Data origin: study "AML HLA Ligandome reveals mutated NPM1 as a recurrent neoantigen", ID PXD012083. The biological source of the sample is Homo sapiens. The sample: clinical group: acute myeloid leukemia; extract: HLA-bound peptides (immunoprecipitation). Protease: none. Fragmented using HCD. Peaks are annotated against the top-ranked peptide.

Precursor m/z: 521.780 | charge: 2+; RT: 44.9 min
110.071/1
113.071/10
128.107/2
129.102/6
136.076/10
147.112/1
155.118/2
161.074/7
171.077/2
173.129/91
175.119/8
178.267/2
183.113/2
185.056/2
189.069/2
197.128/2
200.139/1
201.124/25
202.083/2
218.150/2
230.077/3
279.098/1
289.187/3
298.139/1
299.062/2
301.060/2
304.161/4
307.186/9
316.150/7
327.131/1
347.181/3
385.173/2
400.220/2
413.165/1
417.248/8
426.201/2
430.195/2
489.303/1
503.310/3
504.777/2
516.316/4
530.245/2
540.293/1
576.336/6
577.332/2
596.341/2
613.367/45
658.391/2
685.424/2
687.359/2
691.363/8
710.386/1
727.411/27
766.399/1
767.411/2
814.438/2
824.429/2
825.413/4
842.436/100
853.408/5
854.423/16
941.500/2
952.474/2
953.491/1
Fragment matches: 175.119 y1 +R; 304.161 y2 +E; 417.248 y3 +L; 516.316 y4 +V; 613.367 y5 +P; 307.186 y5(2+); 727.411 y6 +N; 842.436 y7 +D; 941.500 y8 +V; 201.124 b2 +TV; 316.150 b3 +D; 430.195 b4 +N; 400.220 y3-NH3; 596.341 y5-NH3; 710.386 y6-NH3; 824.429 y7-H2O; 825.413 y7-NH3; 183.113 b2-H2O; 298.139 b3-H2O; 413.165 b4-NH3; 173.129 a2; 197.128 internal PV; 202.083 internal DN-CO; 230.077 internal DN; 327.131 internal DNP; 426.201 internal VDNP
Proposed peptide: TVDNPVLER
Certainty: confident
Modified residues: none
Share of listed intensity explained: 74%
Bond coverage: 8 of 8
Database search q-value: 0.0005
From protein: RAS guanyl-releasing protein 2 (RASGRP2, Q7LDG7)
Residues: 187-195
Precursor neutral mass: 1041.545 Da
Order taken from the database: none